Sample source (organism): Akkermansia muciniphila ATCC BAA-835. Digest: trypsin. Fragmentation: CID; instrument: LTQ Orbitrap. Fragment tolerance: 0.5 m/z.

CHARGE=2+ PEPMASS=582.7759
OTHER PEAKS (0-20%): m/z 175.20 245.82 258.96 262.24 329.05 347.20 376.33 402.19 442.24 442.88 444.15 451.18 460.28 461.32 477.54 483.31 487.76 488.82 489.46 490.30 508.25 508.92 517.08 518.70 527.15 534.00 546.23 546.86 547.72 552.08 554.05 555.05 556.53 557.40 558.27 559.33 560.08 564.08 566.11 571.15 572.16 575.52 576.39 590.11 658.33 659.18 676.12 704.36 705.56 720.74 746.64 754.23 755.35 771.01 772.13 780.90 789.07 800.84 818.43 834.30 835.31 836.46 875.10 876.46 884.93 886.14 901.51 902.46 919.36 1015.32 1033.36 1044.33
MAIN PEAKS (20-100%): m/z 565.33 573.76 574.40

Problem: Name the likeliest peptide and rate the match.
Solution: MNTNQSLNSR - firm, 99%

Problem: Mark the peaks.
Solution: 262.24 = y2, 329.05 = b3-H2O, 376.33 = y3, 460.28 = y8++, 489.46 = y4, 490.30 = y4 iso1, 572.16 = b5-NH3, 573.76 = precursor-H2O++, 576.39 = y5, 658.33 = b6-H2O, 676.12 = b6, 704.36 = y6, 705.56 = y6 iso1, 818.43 = y7, 901.51 = y8-H2O, 919.36 = y8

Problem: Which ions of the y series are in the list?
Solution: y2, y3, y4, y5, y6, y7 and y8.

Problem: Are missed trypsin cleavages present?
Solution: No, none.

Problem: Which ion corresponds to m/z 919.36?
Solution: The ion at m/z 919.36 is y8, corresponding to the last 8 residues (TNQSLNSR), charge 1+.